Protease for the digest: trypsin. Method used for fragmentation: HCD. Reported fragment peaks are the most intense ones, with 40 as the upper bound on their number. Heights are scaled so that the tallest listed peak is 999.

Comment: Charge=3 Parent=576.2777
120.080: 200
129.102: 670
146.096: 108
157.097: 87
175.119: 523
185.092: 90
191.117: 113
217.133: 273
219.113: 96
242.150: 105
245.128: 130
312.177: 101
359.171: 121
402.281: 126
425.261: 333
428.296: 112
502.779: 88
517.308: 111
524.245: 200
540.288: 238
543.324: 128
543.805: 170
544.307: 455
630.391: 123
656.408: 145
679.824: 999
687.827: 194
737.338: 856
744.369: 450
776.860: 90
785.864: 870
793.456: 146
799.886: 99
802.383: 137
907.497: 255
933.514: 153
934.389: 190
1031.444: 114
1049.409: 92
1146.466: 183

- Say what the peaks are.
  175.119 [y1 +R], 312.177 [y2 +H], 425.261 [y3 +I], 540.288 [y4 +D], 802.383 [y6 +FD], 679.824 [y11++], 737.338 [y12++ +D], 785.864 [y13++ +P], 524.245 [y13+++], 157.097 [b1 +[+43.0058]-I], 776.860 [b13++], 129.102 [a1], 120.080 [F immonium]

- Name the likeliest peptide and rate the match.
  [+43.0058]-IPDGERVDFDDIHR
Conf.: almost certain
Also possible: n/a